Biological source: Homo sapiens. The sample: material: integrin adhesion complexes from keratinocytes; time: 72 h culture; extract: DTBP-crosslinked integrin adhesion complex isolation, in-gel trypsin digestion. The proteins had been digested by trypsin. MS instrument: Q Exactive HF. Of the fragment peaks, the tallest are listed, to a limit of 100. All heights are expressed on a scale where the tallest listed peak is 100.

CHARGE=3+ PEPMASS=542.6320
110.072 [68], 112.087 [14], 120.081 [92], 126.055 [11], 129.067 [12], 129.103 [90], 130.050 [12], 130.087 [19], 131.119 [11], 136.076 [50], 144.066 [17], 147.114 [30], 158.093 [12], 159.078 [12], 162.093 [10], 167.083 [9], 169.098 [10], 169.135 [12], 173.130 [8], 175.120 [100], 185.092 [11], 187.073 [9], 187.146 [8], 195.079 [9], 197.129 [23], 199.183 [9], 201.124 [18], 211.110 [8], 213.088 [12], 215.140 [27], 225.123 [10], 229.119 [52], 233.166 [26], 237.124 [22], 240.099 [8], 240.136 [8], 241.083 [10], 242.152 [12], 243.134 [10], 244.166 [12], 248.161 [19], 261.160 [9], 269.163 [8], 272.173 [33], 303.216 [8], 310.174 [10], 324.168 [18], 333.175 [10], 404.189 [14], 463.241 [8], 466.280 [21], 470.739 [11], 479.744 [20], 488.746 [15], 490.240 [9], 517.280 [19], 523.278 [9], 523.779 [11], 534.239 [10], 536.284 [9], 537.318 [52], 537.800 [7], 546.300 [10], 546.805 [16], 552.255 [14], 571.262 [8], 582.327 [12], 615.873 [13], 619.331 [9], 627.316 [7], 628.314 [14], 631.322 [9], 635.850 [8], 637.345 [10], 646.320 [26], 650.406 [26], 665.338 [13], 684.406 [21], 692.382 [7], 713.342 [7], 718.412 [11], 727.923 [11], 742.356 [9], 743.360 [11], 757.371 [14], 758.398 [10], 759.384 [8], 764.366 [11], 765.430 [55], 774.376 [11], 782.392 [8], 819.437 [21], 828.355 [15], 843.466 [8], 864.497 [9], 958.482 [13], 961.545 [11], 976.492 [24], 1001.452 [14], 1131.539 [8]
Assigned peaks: [(110.072, "H immonium"), (112.087, "R-17 immonium"), (136.076, "Y immonium"), (144.066, "a_1"), (158.093, "y_1-17"), (175.120, "y_1"), (241.083, "b_2-18"), (269.163, "y_4^2"), (303.216, "y_2"), (324.168, "b_5-18^2"), (333.175, "b_5^2"), (466.280, "y_3"), (479.744, "b_8-18^2"), (488.746, "b_8^2"), (534.239, "b_4-18"), (536.284, "b_9-18^2"), (537.318, "y_4"), (552.255, "b_4"), (615.873, "y_10^2"), (637.345, "a_5"), (650.406, "y_5"), (665.338, "b_5"), (684.406, "y_11^2"), (727.923, "y_12^2"), (765.430, "y_6"), (864.497, "y_7"), (958.482, "b_8-18"), (961.545, "y_8"), (976.492, "b_8")]
Peptide matches: {"[Acetyl]-ESHRLPVDIAYKR": "80%", "something else": "20%"}
Observed mass: 1624.874 Da